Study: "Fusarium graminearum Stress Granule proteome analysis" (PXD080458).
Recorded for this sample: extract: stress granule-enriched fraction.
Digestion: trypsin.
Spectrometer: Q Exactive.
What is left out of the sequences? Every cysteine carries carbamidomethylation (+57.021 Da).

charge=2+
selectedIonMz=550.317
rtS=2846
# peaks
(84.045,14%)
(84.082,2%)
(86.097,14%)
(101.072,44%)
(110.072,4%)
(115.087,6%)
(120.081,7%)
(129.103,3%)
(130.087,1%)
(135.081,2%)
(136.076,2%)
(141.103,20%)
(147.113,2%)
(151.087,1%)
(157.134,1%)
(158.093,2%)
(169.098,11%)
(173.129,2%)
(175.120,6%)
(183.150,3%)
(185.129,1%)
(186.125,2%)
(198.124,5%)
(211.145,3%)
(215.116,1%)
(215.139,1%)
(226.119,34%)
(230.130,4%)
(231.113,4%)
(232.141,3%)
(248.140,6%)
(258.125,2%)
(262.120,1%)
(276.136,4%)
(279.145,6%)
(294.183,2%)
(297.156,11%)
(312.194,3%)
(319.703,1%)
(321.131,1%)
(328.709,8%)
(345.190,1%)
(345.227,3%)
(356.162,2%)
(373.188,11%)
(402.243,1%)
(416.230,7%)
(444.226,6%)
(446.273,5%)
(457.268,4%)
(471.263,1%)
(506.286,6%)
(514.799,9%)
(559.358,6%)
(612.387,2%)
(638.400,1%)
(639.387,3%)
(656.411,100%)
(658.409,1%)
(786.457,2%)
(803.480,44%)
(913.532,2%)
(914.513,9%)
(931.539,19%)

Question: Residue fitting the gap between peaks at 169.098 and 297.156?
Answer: The residue matching the gap of 128.058 is glutamine (Q), residue mass 128.059.

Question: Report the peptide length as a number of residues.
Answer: It has 10 residues.

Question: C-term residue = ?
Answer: The residue is arginine (R).

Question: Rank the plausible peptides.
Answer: APQFPLTLGR (0.99)

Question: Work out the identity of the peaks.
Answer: imm(Q-NH3) at 84.05 | imm(L/I) at 86.10 | imm(Q) at 101.07 | imm(F) at 120.08 | a2 at 141.10 | b2-H2O at 151.09 | y1-NH3 at 158.09 | b2 at 169.10 | y1 at 175.12 | internal PL-CO at 183.15 | internal PQ-CO at 198.12 | internal PL at 211.15 | y2-NH3 at 215.12 | internal LT at 215.14 | internal PQ at 226.12 | y2 at 232.14 | internal QF-CO at 248.14 | internal QF at 276.14 | b3-H2O at 279.15 | internal PLT-H2O at 294.18 | b3 at 297.16 | internal PLT at 312.19 | y6-H2O 2+ at 319.70 | y6 2+ at 328.71 | y3 at 345.23 | internal PQF at 373.19 | y7 2+ at 402.24 | a4 at 416.23 | b4 at 444.23 | y4 at 446.27 | y8-H2O 2+ at 457.27 | y9-NH3 2+ at 506.29 | y9 2+ at 514.80 | y5 at 559.36 | y6-H2O at 638.40 | y6-NH3 at 639.39 | y6 at 656.41 | y7-NH3 at 786.46 | y7 at 803.48 | y8-H2O at 913.53 | y8-NH3 at 914.51 | y8 at 931.54